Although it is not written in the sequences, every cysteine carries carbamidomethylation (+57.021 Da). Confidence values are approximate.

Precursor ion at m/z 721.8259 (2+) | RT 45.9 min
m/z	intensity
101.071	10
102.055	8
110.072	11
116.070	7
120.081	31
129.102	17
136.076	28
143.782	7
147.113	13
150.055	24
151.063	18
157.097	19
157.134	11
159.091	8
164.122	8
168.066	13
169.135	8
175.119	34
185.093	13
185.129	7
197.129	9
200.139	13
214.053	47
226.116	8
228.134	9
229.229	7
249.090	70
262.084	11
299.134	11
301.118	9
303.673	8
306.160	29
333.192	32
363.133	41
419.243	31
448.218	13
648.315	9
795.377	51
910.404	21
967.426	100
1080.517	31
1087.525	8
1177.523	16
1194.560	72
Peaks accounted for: 175.119 y1 | 306.160 y2 | 419.243 y3 | 648.315 y5 | 795.377 y6 | 910.404 y7 | 967.426 y8 | 1080.517 y9 | 1194.560 y10 | 249.090 b2 | 363.133 b3 | 1177.523 y10-NH3 | 185.093 b2-CH4SO | 299.134 b3-CH4SO | 200.139 internal-NL-CO | 228.134 internal-NL | 262.084 internal-M(ox)N | 120.081 imm(F)
Suggested sequence: TM(ox)NLGDFNDIMR
Assignment confidence: firm
Modifications: oxidation on M2
Molecular formula: C59H95N17O21S2
Calculated mass: 1441.6330 Da
Mass error: +3.0 ppm
Backbone bonds with an ion: 9 of 11
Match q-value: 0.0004
Protein match: Trinucleotide repeat-containing gene 6B protein (Tnrc6b, Q8BKI2)
Precursor neutral mass: 1441.637 Da
Residues whose order the peaks leave open: T1-M2, N8-D9

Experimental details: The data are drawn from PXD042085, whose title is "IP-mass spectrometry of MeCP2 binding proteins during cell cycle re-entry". Source species: Mus musculus. Digestion: trypsin. Acquisition instrument: Q Exactive.